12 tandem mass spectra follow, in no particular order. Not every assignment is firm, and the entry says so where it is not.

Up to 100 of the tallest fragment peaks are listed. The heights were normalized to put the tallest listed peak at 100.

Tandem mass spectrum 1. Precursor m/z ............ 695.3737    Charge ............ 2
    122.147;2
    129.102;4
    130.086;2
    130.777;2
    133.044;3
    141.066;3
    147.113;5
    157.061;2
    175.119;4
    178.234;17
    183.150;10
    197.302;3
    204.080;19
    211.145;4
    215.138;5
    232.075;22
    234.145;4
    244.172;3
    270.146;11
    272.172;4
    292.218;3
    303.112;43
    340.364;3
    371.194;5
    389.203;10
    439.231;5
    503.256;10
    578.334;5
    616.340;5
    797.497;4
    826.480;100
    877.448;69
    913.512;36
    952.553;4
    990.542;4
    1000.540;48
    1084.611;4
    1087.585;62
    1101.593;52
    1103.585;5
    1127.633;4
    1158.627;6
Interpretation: SSITSSPILGSSPR picked at isotope +1 [99%]
Peak labels: 157.061 b2-H2O+ | 175.119 y1+ | 183.150 internal-PI-CO | 211.145 internal-PI | 215.138 internal-IT | 270.146 b3-H2O+ | 272.172 y2+ | 371.194 b4-H2O+ | 389.203 b4+ | 503.256 y5+ | 616.340 y6+ | 826.480 y8+ | 913.512 y9+ | 1000.540 y10+ | 1101.593 y11+

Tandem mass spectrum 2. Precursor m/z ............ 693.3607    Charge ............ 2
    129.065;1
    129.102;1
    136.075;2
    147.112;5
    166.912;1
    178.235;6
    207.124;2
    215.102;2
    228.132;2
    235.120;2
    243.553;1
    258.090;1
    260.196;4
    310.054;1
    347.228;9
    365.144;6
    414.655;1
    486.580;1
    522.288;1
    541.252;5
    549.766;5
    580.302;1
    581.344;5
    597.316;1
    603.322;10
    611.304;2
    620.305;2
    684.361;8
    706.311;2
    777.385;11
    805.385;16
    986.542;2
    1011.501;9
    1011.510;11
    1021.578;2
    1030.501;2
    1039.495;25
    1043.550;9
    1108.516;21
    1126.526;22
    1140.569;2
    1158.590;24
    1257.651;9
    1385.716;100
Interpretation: GAVDGGLNVPHSIK with a sodium ion in place of a proton (+21.982 Da); the site is not settled [90%]
Peak labels: 129.065 b2+ | 129.102 y1-H2O+ | 147.112 y1+ | 207.124 internal-PH-CO | 228.132 b3+ | 235.120 internal-PH | 260.196 y2+ | 347.228 y3+ | 365.144 b4+ | 581.344 y5+ | 611.304 b13-H2O++ | 620.305 b13++ | 684.361 precursor-H2O++ | 706.311 b8+ | 777.385 a9+ | 805.385 b9+ | 1011.501 a11+ | 1021.578 y10+ | 1039.495 b11+ | 1108.516 b12-H2O+ | 1126.526 b12+ | 1140.569 y11-H2O+ | 1158.590 y11+ | 1257.651 y12+ | 1385.716 precursor+

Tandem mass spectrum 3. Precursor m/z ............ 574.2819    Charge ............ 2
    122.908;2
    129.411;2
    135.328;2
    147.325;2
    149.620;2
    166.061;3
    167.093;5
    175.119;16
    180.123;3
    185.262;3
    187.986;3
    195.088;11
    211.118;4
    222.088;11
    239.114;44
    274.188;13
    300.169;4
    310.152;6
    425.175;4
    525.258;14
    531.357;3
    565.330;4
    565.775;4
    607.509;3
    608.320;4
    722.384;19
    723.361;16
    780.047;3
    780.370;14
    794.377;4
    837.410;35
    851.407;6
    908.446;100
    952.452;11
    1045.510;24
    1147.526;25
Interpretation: THADGYVEVR picked at isotope +1 [99%]
Peak labels: 175.119 y1+ | 211.118 a2+ | 239.114 b2+ | 274.188 y2+ | 310.152 b3+ | 425.175 b4+ | 722.384 y6+ | 837.410 y7+ | 908.446 y8+ | 1045.510 y9+

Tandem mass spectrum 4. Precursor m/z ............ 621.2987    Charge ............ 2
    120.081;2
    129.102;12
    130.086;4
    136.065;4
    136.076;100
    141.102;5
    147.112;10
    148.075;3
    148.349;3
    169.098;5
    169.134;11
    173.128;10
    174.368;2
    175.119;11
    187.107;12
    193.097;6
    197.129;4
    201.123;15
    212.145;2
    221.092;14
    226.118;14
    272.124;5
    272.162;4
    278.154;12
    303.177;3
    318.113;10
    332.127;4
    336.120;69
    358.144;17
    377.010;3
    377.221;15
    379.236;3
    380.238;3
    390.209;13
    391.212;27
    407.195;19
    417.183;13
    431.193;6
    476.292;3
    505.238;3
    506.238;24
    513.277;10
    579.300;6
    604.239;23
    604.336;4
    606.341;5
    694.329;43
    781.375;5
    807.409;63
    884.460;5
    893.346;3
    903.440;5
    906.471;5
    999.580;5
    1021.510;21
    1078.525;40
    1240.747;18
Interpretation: YGDVIDCVVMK [99%]
Peak labels: 129.102 y1-H2O+ | 130.086 y1-NH3+ | 136.076 Y immonium | 147.112 y1+ | 193.097 a2+ | 221.092 b2+ | 272.124 internal-GDV | 278.154 y2+ | 318.113 b3-H2O+ | 332.127 internal-IDC | 336.120 b3+ | 377.221 y3+ | 417.183 b4-H2O+ | 431.193 internal-VIDC | 476.292 y4+ | 579.300 y5+ | 694.329 y6+ | 807.409 y7+ | 906.471 y8+ | 1021.510 y9+ | 1078.525 y10+

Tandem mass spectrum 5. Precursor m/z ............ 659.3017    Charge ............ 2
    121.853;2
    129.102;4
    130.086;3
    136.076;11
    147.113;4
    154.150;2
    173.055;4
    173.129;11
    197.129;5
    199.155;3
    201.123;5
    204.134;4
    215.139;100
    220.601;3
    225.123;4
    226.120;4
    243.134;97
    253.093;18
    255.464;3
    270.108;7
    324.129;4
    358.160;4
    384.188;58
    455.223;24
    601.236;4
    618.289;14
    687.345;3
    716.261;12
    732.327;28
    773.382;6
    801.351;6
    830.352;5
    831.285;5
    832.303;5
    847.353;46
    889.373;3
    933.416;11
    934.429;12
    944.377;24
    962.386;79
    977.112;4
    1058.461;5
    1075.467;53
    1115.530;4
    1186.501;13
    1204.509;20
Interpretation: IEIDN(+0.98)NYAHDL [95%]
Peak labels: 136.076 Y immonium | 215.139 a2+ | 225.123 b2-H2O+ | 243.134 b2+ | 253.093 internal-HD | 324.129 internal-AHD | 358.160 y6-NH3++ | 384.188 y3+ | 455.223 y4+ | 618.289 y5+ | 732.327 y6+ | 847.353 y7+ | 944.377 y8-H2O+ | 962.386 y8+ | 1075.467 y9+ | 1186.501 b10+ | 1204.509 y10+

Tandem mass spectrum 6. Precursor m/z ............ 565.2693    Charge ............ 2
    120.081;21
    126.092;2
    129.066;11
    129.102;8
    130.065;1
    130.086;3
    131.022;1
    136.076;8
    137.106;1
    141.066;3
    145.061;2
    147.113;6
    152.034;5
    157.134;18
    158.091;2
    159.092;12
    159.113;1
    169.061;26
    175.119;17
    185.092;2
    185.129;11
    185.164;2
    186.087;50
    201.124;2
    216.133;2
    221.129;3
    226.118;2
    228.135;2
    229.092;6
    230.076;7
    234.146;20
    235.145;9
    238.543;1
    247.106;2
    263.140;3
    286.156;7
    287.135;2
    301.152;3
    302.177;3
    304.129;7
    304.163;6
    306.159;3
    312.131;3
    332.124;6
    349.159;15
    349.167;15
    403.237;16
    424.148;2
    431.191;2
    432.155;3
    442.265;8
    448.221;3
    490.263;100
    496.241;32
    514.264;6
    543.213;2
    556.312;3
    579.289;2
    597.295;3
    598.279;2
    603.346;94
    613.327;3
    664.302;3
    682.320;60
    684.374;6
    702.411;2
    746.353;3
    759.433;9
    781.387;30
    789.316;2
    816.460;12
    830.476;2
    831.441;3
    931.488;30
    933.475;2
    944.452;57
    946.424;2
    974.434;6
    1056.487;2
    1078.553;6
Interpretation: GQYVWFN(+0.98)SK [99%]
Peak labels: 120.081 F immonium | 129.102 y1-H2O+ | 130.086 y1-NH3+ | 136.076 Y immonium | 147.113 y1+ | 158.091 a2+ | 159.092 W immonium | 169.061 b2-NH3+ | 186.087 b2+ | 216.133 y2-H2O+ | 234.146 y2+ | 235.145 internal-YV-CO | 263.140 internal-YV | 286.156 internal-VW | 332.124 b3-NH3+ | 431.191 b4-NH3+ | 448.221 b4+ | 496.241 y4+ | 682.320 y5+ | 781.387 y6+ | 944.452 y7+

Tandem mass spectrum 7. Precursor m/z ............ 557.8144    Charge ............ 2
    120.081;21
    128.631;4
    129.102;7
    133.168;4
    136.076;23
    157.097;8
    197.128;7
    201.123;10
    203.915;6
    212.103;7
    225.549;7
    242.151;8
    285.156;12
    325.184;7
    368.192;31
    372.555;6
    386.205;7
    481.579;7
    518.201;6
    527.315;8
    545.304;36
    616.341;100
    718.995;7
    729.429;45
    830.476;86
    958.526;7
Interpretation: (+43.01)-LQTLAAEVAR [90%]
Peak labels: 129.102 a1+ | 157.097 b1+ | 285.156 b2+ | 368.192 b3-H2O+ | 386.205 b3+ | 545.304 y5+ | 616.341 y6+ | 729.429 y7+ | 830.476 y8+ | 958.526 y9+

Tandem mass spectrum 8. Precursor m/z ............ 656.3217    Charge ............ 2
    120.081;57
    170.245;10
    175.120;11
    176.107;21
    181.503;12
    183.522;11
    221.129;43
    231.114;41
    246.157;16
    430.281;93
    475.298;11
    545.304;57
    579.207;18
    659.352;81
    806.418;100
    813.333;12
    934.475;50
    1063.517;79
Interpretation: FTEQFNN(+0.98)AIAR [98%]
Peak labels: 120.081 F immonium | 175.120 y1+ | 221.129 a2+ | 231.114 b2-H2O+ | 246.157 y2+ | 430.281 y4+ | 545.304 y5+ | 659.352 y6+ | 806.418 y7+ | 934.475 y8+ | 1063.517 y9+

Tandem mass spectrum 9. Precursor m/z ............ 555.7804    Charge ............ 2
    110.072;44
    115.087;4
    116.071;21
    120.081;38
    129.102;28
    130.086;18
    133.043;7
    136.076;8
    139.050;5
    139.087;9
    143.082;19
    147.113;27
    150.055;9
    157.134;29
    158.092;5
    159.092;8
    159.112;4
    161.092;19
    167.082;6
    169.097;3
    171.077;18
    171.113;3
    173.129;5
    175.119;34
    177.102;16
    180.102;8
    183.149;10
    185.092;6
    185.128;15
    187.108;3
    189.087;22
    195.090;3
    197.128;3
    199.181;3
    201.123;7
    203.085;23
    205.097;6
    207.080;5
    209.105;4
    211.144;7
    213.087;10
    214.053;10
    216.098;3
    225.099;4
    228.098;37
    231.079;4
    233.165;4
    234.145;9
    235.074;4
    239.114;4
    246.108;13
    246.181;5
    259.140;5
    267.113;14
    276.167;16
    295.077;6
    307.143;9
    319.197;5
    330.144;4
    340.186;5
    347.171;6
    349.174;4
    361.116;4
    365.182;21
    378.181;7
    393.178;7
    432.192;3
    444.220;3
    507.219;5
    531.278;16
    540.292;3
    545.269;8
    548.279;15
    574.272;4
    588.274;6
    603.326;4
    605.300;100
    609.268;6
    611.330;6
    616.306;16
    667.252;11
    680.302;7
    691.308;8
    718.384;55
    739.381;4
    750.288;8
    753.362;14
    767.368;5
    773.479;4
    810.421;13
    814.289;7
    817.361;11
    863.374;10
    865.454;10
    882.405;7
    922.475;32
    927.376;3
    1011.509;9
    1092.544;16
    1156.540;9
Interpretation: STGFIGGNTTR [99%]
Peak labels: 120.081 F immonium | 158.092 y1-NH3+ | 161.092 a2+ | 171.077 b2-H2O+ | 175.119 y1+ | 189.087 b2+ | 228.098 b3-H2O+ | 246.108 b3+ | 259.140 y2-NH3+ | 276.167 y2+ | 330.144 internal-GGNT | 365.182 a4+ | 393.178 b4+ | 545.269 b6-H2O+ | 548.279 y5+ | 588.274 y6-NH3+ | 605.300 y6+ | 718.384 y7+ | 865.454 y8+ | 922.475 y9+

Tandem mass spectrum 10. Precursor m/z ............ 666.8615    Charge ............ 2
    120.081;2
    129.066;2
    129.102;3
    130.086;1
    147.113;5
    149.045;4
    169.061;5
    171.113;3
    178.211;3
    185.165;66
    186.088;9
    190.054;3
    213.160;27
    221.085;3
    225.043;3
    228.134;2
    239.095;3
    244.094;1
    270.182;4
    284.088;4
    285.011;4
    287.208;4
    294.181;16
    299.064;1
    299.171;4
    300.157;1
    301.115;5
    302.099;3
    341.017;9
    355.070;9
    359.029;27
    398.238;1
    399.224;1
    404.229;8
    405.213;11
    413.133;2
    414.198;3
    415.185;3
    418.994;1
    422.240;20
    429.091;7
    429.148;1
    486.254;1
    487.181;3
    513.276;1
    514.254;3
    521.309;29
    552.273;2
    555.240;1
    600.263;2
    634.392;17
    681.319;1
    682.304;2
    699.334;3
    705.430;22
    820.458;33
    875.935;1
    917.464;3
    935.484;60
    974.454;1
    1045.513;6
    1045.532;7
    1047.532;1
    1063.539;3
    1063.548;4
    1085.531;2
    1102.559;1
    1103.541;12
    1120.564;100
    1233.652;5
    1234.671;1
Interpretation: VLGQDN(+0.98)AIVQFK [99%]
Peak labels: 120.081 F immonium | 129.102 y1-H2O+ | 130.086 y1-NH3+ | 147.113 y1+ | 171.113 internal-LG | 185.165 a2+ | 186.088 internal-GQ | 213.160 b2+ | 228.134 internal-VQ | 244.094 internal-QD | 270.182 b3+ | 294.181 y2+ | 299.171 internal-LGQ | 300.157 internal-N(+0.98)AI | 301.115 internal-GQD | 302.099 internal-DN(+0.98)A | 398.238 b4+ | 399.224 internal-N(+0.98)AIV | 404.229 y3-H2O+ | 405.213 y3-NH3+ | 414.198 internal-LGQD | 415.185 internal-DN(+0.98)AI | 422.240 y3+ | 521.309 y4+ | 552.273 y10-NH3++ | 634.392 y5+ | 681.319 b7-H2O+ | 682.304 b7-NH3+ | 699.334 b7+ | 705.430 y6+ | 820.458 y7+ | 935.484 y8+ | 1045.532 y9-H2O+ | 1063.539 y9+ | 1102.559 y10-H2O+ | 1103.541 y10-NH3+ | 1120.564 y10+ | 1233.652 y11+

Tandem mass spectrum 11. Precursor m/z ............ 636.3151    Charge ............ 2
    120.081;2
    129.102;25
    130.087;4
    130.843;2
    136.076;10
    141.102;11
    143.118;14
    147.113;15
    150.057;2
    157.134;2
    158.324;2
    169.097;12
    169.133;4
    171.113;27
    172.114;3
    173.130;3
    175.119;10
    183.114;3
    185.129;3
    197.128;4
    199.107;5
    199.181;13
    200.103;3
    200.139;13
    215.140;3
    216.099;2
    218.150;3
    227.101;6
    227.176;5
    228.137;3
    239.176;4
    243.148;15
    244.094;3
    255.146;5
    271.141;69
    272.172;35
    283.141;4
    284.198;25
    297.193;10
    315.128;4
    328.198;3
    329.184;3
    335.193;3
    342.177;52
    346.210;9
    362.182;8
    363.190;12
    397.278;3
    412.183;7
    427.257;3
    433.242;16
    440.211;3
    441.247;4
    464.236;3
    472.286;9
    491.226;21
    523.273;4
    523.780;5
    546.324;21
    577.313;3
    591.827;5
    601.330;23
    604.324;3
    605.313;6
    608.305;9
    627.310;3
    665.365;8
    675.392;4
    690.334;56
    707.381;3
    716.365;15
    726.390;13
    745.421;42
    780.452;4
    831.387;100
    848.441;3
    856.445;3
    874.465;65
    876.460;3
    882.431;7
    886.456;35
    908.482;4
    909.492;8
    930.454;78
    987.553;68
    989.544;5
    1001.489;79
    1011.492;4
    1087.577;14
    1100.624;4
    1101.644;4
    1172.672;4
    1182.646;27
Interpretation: (+43.01)-GGLAVDDESIPR [75%]
Peak labels: 175.119 y1+ | 243.148 a3+ | 255.146 y2-NH3+ | 271.141 b3+ | 272.172 y2+ | 284.198 internal-LAV | 342.177 b4+ | 441.247 b5+ | 472.286 y4+ | 601.330 y5+ | 627.310 precursor-H2O++ | 716.365 y6+ | 831.387 y7+ | 930.454 y8+ | 1001.489 y9+

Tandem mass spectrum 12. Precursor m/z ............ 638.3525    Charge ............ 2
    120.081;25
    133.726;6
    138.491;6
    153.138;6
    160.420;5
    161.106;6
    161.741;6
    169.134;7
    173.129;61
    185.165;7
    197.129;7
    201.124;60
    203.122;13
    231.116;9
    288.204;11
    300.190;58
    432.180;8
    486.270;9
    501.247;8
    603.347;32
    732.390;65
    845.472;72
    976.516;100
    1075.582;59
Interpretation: SIVMLESLDRI [99%]
Peak labels: 173.129 a2+ | 201.124 b2+ | 203.122 internal-VM-CO | 231.116 internal-VM | 288.204 y2+ | 300.190 b3+ | 603.347 y5+ | 732.390 y6+ | 845.472 y7+ | 976.516 y8+ | 1075.582 y9+

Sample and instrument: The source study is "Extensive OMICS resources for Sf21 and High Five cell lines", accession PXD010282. The study's record names Spodoptera frugiperda and Trichoplusia ni. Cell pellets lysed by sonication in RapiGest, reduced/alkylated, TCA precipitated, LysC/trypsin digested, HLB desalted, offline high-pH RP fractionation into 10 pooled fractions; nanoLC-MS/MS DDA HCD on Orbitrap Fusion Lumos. The protease used was trypsin. Fragment peaks have been charge-reduced to 1+ wherever their charge could be determined.